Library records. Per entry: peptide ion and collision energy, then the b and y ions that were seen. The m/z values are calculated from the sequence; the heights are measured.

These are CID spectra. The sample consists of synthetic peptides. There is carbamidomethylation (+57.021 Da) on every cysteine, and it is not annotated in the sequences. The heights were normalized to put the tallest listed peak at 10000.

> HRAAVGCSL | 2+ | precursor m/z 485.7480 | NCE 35
219.134[1949] [y2+]; 268.159[94] [b5++]; 294.167[2059] [b2+]; 296.669[356] [b6++];
365.204[326] [b3+]; 376.685[6177] [b7++]; 379.165[728] [y3+]; 417.219[23] [y8++];
420.201[10000] [b8++]; 436.186[3577] [y4+]; 436.242[3577] [b4+]; 535.254[8018] [y5+];
535.310[8018] [b5+]; 592.331[1725] [b6+]; 606.292[267] [y6+]; 677.329[1331] [y7+];
752.362[2556] [b7+]; 833.430[663] [y8+]; 839.394[372] [b8+]

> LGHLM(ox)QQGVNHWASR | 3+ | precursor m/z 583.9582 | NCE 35
167.098[9] [y3++]; 171.113[16] [b2+]; 175.119[53] [y1+]; 211.132[25] [b4++];
260.137[44] [y4++]; 262.151[140] [y2+]; 308.172[685] [b3+]; 328.667[465] [y5++];
333.188[474] [y3+]; 348.679[51] [b6++]; 385.688[359] [y6++]; 412.708[116] [b7++];
421.256[408] [b4+]; 435.222[222] [y7++]; 441.219[193] [b8++]; 463.733[314] [y8++];
490.753[303] [b9++]; 519.267[1257] [y4+]; 527.763[10000] [y9++]; 547.774[122] [b10++];
568.291[340] [b5+]; 616.304[440] [b11++]; 656.326[962] [y5+]; 665.309[887] [y11++];
696.350[305] [b6+]; 709.343[281] [b12++]; 721.852[2035] [y12++]; 744.862[167] [b13++];
770.369[817] [y6+]; 788.378[231] [b14++]; 790.381[302] [y13++]; 818.892[225] [y14++];
824.408[186] [b7+]; 869.438[83] [y7+]; 881.430[226] [b8+]; 926.459[303] [y8+];
980.498[99] [b9+]; 1054.518[57] [y9+]; 1094.541[74] [b10+]; 1182.576[14] [y10+];
1231.600[11] [b11+]

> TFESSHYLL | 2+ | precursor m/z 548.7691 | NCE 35
245.186[517] [y2+]; 249.123[3704] [b2+]; 345.148[7] [b6++]; 360.190[177] [y6++];
378.166[1481] [b3+]; 408.249[265] [y3+]; 424.711[410] [y7++]; 426.680[866] [b7++];
465.198[828] [b4+]; 483.222[9546] [b8++]; 498.245[614] [y8++]; 632.340[632] [y5+];
689.289[643] [b6+]; 719.372[3220] [y6+]; 848.415[10000] [y7+]; 852.352[2206] [b7+];
965.436[9482] [b8+]; 995.483[31] [y8+]

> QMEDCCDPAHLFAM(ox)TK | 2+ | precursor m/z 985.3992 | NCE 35
389.149[130] [b3+]; 395.196[248] [y3+]; 466.233[807] [y4+]; 504.176[756] [b4+];
516.271[199] [y9++]; 573.784[20] [y10++]; 613.301[1821] [y5+]; 653.800[186] [y11++];
664.207[217] [b5+]; 679.252[62] [b11++]; 726.385[1495] [y6+]; 733.815[4624] [y12++];
788.305[221] [b13++]; 791.328[1382] [y13++]; 824.237[215] [b6+]; 855.850[886] [y14++];
861.823[150] [b14++]; 863.444[1482] [y7+]; 912.346[989] [b15++]; 921.370[3628] [y15++];
934.482[161] [y8+]; 939.264[2164] [b7+]; 1031.534[10000] [y9+]; 1036.317[8] [b8+];
1107.354[338] [b9+]; 1146.561[587] [y10+]; 1244.413[424] [b10+]; 1306.592[488] [y11+];
1357.497[723] [b11+]; 1466.623[1345] [y12+]; 1504.565[281] [b12+]; 1575.603[238] [b13+];
1581.649[333] [y13+]; 1710.692[123] [y14+]; 1722.638[75] [b14+]; 1841.733[11] [y15+]

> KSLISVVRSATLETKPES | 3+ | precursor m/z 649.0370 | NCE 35
216.134[194] [b2+]; 235.092[344] [y2+]; 265.171[74] [b5++]; 281.148[269] [y5++];
329.218[242] [b3+]; 332.145[1843] [y3+]; 364.239[196] [b7++]; 402.211[202] [y7++];
442.290[844] [b8++]; 442.302[844] [b4+]; 460.240[733] [y4+]; 485.806[609] [b9++];
488.253[456] [y9++]; 521.324[1152] [b10++]; 529.334[847] [b5+]; 531.769[1282] [y10++];
561.288[3223] [y5+]; 609.820[1606] [y11++]; 628.390[2710] [b12++]; 628.403[2710] [b6+];
659.354[515] [y12++]; 690.330[804] [y6+]; 692.912[1919] [b13++]; 727.471[781] [b7+];
743.435[1093] [b14++]; 752.404[4443] [y14++]; 803.415[694] [y7+]; 807.483[3430] [b15++];
808.946[2766] [y15++]; 856.009[1959] [b16++]; 865.488[4163] [y16++]; 883.572[1176] [b8+];
904.462[704] [y8+]; 909.004[10000] [y17++]; 920.531[3748] [b17++]; 970.604[855] [b9+];
975.499[217] [y9+]; 1041.641[311] [b10+]; 1062.531[403] [y10+]; 1142.689[117] [b11+];
1218.632[29] [y11+]; 1255.773[139] [b12+]; 1317.701[37] [y12+]; 1384.816[57] [b13+];
1485.864[277] [b14+]

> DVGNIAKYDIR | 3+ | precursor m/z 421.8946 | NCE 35
175.119[26] [y1+]; 202.119[10] [y3++]; 215.103[898] [b2+]; 272.124[13] [b3+];
283.650[16] [y4++]; 288.203[499] [y2+]; 347.698[79] [y5++]; 349.695[37] [b7++];
386.167[33] [b4+]; 403.230[814] [y3+]; 439.758[49] [y7++]; 488.740[282] [b9++];
496.780[47] [y8++]; 499.251[27] [b5+]; 525.291[10000] [y9++]; 566.293[118] [y4+];
570.288[29] [b6+]; 574.825[17] [y10++]; 694.388[6] [y5+]; 698.383[50] [b7+];
765.425[2] [y6+]; 861.446[5] [b8+]

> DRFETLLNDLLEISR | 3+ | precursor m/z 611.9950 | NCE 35
175.119[819] [y1+]; 210.106[69] [b3++]; 252.642[227] [y4++]; 262.151[2517] [y2+];
272.135[693] [b2+]; 309.184[602] [y5++]; 325.151[372] [b5++]; 365.727[498] [y6++];
375.235[3953] [y3+]; 419.204[523] [b3+]; 423.240[596] [y7++]; 438.235[2573] [b7++];
480.261[2313] [y8++]; 495.256[1749] [b8++]; 504.278[10000] [y4+]; 536.803[1777] [y9++];
548.246[1697] [b4+]; 552.770[3240] [b9++]; 593.346[5742] [y10++]; 617.362[5610] [y5+];
643.869[606] [y11++]; 649.294[836] [b5+]; 665.854[5132] [b11++]; 708.391[533] [y12++];
730.375[8340] [b12++]; 730.446[8340] [y6+]; 762.378[2466] [b6+]; 786.917[7544] [b13++];
830.433[7031] [b14++]; 845.473[1407] [y7+]; 875.462[2339] [b7+]; 959.516[1859] [y8+];
989.505[457] [b8+]; 1072.600[120] [y9+]; 1104.532[1354] [b9+]; 1217.616[613] [b10+];
1330.700[23] [b11+]; 1415.774[18] [y12+]; 1459.743[46] [b12+]

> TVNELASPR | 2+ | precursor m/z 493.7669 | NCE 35
175.119[95] [y1+]; 201.123[2075] [b2+]; 272.166[1378] [y5++]; 272.172[1378] [y2+];
315.166[320] [b3+]; 359.204[5723] [y3+]; 393.709[2015] [y7++]; 430.241[4514] [y4+];
443.243[173] [y8++]; 444.209[1131] [b4+]; 543.325[2443] [y5+]; 557.293[1366] [b5+];
628.330[2052] [b6+]; 672.367[1072] [y6+]; 715.362[586] [b7+]; 786.410[10000] [y7+];
812.415[34] [b8+]; 885.479[20] [y8+]